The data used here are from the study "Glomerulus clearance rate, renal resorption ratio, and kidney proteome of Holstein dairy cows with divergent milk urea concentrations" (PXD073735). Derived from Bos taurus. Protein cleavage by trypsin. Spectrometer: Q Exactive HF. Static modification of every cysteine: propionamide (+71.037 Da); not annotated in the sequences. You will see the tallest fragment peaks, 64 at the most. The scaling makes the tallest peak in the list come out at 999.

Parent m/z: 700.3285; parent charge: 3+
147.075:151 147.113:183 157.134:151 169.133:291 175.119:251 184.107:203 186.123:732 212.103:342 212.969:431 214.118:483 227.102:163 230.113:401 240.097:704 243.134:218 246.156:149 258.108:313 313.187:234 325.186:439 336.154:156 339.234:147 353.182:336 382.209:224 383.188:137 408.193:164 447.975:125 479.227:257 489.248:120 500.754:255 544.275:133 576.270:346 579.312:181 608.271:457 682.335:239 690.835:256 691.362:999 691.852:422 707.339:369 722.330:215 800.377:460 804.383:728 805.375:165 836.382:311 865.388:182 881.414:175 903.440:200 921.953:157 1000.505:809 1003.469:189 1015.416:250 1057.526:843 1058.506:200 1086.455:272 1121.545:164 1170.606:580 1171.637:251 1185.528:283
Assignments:
147.113 → y(1)
408.193 → y(3)
479.227 → y(4)
608.271 → y(5)
707.339 → y(6)
836.382 → y(7)
722.330 → y(12) 2+
800.377 → y(14) 2+
258.108 → b(2)
544.275 → y(5)-CH4SO
240.097 → b(2)-H2O
353.182 → b(3)-H2O
1003.469 → b(9)-H2O
230.113 → a(2)
Candidates, best first:
#1 EQLEGVNHNIEEVEANM[+15.9949]K | 0.99
Modified residues: oxidation on M17; Chemical formula: C86H139N25O34S; Calculated monoisotopic mass: 2097.9637 Da; Matched intensity: 26%; Bond coverage: 9 of 17; Precursor neutral mass: 2097.964 Da; Stretches of unproven order: E1-Q2, L3-E4, G5-V6, N7-E11, N16-M17
Another precursor seems to contribute: QTLGPVIDSGGEAR, charge 2, m/z 700.36; its peaks: y(1) 175.119, y(2) 246.156, y(6) 576.270, y(8) 804.383, y(10) 1000.505, y(11) 1057.526, y(12) 1170.606